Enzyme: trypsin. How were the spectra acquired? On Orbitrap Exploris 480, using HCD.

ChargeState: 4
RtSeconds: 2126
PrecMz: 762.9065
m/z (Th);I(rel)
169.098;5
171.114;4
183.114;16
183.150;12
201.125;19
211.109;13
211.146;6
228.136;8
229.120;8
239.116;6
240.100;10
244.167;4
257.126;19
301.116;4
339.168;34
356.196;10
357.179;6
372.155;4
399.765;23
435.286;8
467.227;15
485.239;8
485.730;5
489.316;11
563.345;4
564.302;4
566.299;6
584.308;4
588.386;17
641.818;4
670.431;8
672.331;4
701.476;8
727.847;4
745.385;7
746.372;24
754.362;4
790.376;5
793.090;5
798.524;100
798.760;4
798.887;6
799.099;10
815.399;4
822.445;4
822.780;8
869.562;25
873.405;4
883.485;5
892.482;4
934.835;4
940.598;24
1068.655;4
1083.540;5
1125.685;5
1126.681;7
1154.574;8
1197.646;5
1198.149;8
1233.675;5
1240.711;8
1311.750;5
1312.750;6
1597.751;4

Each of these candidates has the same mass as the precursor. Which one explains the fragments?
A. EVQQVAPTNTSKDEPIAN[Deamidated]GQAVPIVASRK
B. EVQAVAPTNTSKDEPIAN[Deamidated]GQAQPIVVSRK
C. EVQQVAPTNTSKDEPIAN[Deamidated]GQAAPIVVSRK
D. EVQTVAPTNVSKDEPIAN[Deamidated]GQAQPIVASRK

The answer is C, EVQQVAPTNTSKDEPIAN[Deamidated]GQAAPIVVSRK. Matching b and y ions: 16 for A, 9 for B, 21 for C and 2 for D.

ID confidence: 0.99
Marked peaks: y4 489.32, y5 588.39, y6 701.48, y7 798.52, y7^2 399.77, y8 869.56, y8^2 435.29, y9 940.60, y10 1068.66, y11 1125.69, y11^2 563.35, y12 1240.71, y13 1311.75, y17^2 883.49, y23^2 1197.65, y23^3 798.76, y24^3 822.45, b2 229.12, b3 357.18, b4 485.24, b5 584.31, b2-18 211.11, b3-18 339.17, b4-18 467.23, b5-18 566.30, a2 201.13, int. AP 169.10, int. VA 171.11, int. PI-28 183.15, int. PI 211.15, int. VQ 228.14, int. QQ 257.13, int. N[Deamidated]GQ 301.12, int. VQQ 356.20, int. AN[Deamidated]GQ 372.16, y23^3 13C 799.10, y24^3 13C 822.78, y11 13C 1126.68, y23^2 13C 1198.15, y13 13C 1312.75